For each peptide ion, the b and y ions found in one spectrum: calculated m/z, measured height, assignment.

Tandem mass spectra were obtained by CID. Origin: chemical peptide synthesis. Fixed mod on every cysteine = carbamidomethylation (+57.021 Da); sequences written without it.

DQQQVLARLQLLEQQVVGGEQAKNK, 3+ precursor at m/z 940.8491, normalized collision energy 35
261.156,"1" <y2>
359.198,"3" <y6^2>
372.151,"67" <b3>
389.251,"58" <y3>
416.220,"13" <y8^2>
460.288,"69" <y4>
470.254,"60" <b8^2>
500.210,"79" <b4>
515.288,"23" <y10^2>
526.796,"33" <b9^2>
579.317,"37" <y11^2>
588.346,"92" <y5>
590.825,"53" <b10^2>
599.278,"89" <b5>
643.347,"58" <y12^2>
647.367,"216" <b11^2>
703.909,"95" <b12^2>
707.868,"96" <y13^2>
712.362,"93" <b6>
717.389,"50" <y6>
764.410,"77" <y14^2>
768.431,"138" <b13^2>
774.410,"252" <y7>
783.400,"49" <b7>
820.952,"104" <y15^2>
831.432,"1000" <y8>
832.460,"433" <b14^2>
884.981,"39" <y16^2>
930.500,"624" <y9>
946.023,"44" <b16^2>
995.558,"105" <b17^2>
1019.574,"122" <y18^2>
1024.068,"26" <b18^2>
1029.569,"407" <y10>
1052.579,"226" <b19^2>
1052.585,"226" <b9>
1055.092,"137" <y19^2>
1111.634,"355" <y20^2>
1117.100,"21" <b20^2>
1157.627,"159" <y11>
1161.169,"243" <y21^2>
1180.643,"383" <b10>
1216.648,"194" <b22^2>
1225.198,"177" <y22^2>
1280.696,"133" <b23^2>
1285.686,"89" <y12>
1289.227,"110" <y23^2>
1293.727,"305" <b11>
1337.717,"172" <b24^2>
1406.811,"365" <b12>
1414.729,"129" <y13>
1527.812,"55" <y14>
1535.854,"179" <b13>
1640.897,"25" <y15>
1663.913,"48" <b14>
1768.955,"5" <y16>
1791.971,"26" <b15>
1882.039,"2" <y17>
1891.040,"22" <b16>
1990.108,"21" <b17>

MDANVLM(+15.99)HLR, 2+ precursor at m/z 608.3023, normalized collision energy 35
175.119,"35" <y1>
247.075,"72" <b2>
288.203,"105" <y2>
318.112,"62" <b3>
343.194,"15" <y5^2>
392.729,"34" <y6^2>
425.262,"280" <y3>
432.155,"105" <b4>
449.750,"115" <y7^2>
485.269,"1000" <y8^2>
531.223,"193" <b5>
542.782,"218" <y9^2>
572.297,"387" <y4>
644.307,"53" <b6>
685.381,"825" <y5>
784.450,"194" <y6>
791.343,"48" <b7>
898.493,"116" <y7>
928.402,"80" <b8>
969.530,"79" <y8>
1041.486,"140" <b9>
1084.557,"42" <y9>

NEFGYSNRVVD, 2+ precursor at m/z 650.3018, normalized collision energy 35
233.113,"131" <y2>
244.093,"113" <b2>
332.182,"24" <y3>
345.182,"1" <y6^2>
391.161,"162" <b3>
426.714,"4" <y7^2>
448.183,"54" <b4>
455.225,"6" <y8^2>
484.715,"116" <b8^2>
488.283,"34" <y4>
528.759,"143" <y9^2>
534.249,"534" <b9^2>
583.783,"1000" <b10^2>
593.280,"27" <y10^2>
602.326,"67" <y5>
611.246,"99" <b5>
689.358,"233" <y6>
698.278,"20" <b6>
812.321,"9" <b7>
852.421,"99" <y7>
909.442,"293" <y8>
968.422,"80" <b8>
1056.511,"307" <y9>
1067.490,"439" <b9>
1166.559,"5" <b10>
1185.553,"1" <y10>

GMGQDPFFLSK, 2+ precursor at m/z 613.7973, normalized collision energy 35
189.069,"73" <b2>
234.145,"222" <y2>
246.091,"43" <b3>
321.186,"4" <y5^2>
347.229,"217" <y3>
374.149,"120" <b4>
427.226,"5" <y7^2>
489.176,"376" <b5>
491.256,"104" <y8^2>
494.297,"141" <y4>
519.766,"632" <y9^2>
585.287,"149" <y10^2>
586.229,"16" <b6>
641.366,"26" <y5>
733.297,"104" <b7>
738.419,"1000" <y6>
853.445,"974" <y7>
880.366,"210" <b8>
981.504,"85" <y8>
993.450,"434" <b9>
1038.526,"573" <y9>
1080.482,"124" <b10>

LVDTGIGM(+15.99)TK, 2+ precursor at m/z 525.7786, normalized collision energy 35
147.113,"1" <y1>
213.160,"269" <b2>
248.160,"25" <y2>
283.154,"1" <y5^2>
328.187,"107" <b3>
362.189,"2" <y7^2>
395.196,"35" <y3>
419.702,"25" <y8^2>
429.234,"99" <b4>
452.217,"317" <y4>
469.237,"19" <y9^2>
486.256,"62" <b5>
565.301,"104" <y5>
599.340,"162" <b6>
622.323,"207" <y6>
656.361,"20" <b7>
723.371,"169" <y7>
803.397,"26" <b8>
838.398,"1000" <y8>
904.444,"21" <b9>
937.466,"29" <y9>

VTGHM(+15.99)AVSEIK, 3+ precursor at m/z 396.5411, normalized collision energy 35
147.113,"25" <y1>
195.123,"18" <y3^2>
198.106,"4" <b4^2>
201.123,"162" <b2>
238.639,"5" <y4^2>
258.145,"7" <b3>
260.197,"241" <y2>
271.623,"8" <b5^2>
288.174,"9" <y5^2>
307.142,"17" <b6^2>
323.692,"265" <y6^2>
356.676,"59" <b7^2>
389.239,"11" <y3>
397.210,"1" <y7^2>
400.192,"8" <b8^2>
464.713,"132" <b9^2>
465.739,"102" <y8^2>
476.271,"156" <y4>
494.250,"982" <y9^2>
521.255,"37" <b10^2>
544.774,"1000" <y10^2>
575.340,"37" <y5>
613.276,"18" <b6>
646.377,"28" <y6>
712.345,"22" <b7>
793.412,"18" <y7>
799.377,"3" <b8>
928.419,"2" <b9>
930.471,"1" <y8>